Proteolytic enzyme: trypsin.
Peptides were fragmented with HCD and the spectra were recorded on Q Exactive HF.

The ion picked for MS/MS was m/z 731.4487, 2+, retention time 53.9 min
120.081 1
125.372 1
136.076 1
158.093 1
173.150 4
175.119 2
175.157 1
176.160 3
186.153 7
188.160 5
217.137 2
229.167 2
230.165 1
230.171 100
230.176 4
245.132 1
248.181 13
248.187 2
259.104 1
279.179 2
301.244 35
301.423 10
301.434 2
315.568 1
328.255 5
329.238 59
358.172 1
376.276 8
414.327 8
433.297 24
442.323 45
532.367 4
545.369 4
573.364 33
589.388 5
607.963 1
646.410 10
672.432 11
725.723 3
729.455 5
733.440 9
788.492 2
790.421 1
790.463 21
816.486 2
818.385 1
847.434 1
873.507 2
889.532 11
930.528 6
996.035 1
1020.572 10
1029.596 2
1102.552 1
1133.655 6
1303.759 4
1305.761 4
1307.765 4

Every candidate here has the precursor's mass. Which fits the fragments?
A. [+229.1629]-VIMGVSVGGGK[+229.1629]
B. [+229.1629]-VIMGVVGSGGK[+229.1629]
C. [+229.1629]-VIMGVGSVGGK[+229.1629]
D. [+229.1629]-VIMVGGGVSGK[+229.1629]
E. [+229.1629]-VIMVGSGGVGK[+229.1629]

Candidate E.

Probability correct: 99%
Matched peaks:
ion	m/z
IM-CO internal	217.137
intact tag	230.171
IM internal	245.132
GSGG internal	259.104
a1+	301.244
b1+	329.238
y1+	376.276
a2+	414.327
y2+	433.297
b2+	442.323
y3+	532.367
a3+	545.369
b3+	573.364
y4+	589.388
y5+	646.410
b4+	672.432
b5+	729.455
y6+	733.440
a6+	788.492
y7+	790.463
b6+	816.486
b7+	873.507
y8+	889.532
b8+	930.528
y9+	1020.572
b9+	1029.596
y10+	1133.655